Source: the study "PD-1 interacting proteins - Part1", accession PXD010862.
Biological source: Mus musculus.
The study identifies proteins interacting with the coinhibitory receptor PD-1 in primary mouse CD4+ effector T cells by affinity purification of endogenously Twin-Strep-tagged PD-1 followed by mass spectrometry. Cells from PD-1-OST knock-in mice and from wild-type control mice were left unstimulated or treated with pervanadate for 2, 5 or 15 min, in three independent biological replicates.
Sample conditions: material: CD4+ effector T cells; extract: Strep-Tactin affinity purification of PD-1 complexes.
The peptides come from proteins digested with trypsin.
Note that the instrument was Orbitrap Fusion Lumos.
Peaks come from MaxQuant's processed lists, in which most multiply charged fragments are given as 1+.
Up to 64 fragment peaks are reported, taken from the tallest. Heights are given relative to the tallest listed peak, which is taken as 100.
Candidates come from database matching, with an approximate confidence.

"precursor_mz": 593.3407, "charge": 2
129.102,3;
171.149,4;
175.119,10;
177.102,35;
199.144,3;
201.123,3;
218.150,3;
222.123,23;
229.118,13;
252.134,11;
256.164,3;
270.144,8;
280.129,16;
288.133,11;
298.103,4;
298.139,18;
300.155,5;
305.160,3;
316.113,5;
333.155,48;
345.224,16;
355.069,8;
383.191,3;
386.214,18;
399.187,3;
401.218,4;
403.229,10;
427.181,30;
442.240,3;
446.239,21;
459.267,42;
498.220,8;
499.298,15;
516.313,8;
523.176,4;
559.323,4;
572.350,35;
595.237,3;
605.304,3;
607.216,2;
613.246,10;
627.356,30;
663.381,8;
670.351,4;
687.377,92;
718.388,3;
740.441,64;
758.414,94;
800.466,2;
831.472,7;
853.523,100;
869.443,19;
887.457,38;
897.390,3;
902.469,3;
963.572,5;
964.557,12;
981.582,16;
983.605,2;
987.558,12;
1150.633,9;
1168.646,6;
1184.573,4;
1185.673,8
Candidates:
1. (cam)-FQIIQLPNR | 85%
Chemical formula: C54H88N16O14; Explained intensity: 47%; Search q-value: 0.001; From protein: Programmed cell death protein 1 (Pdcd1, Q02242); Position in protein: 95-103; Protein's organism: Mus musculus; Order taken from the database: P7-N8
Assignments:
y1 175.119
y3 386.214
y4 499.298
y5 627.356
y6 740.441
y7 853.523
y8 981.582
b2 333.155
b3 446.239
b4 559.323
b5 687.377
b6 800.466
y8-NH3 964.557
b5-NH3 670.351
a1 177.102
a2 305.160
precursor 1185.673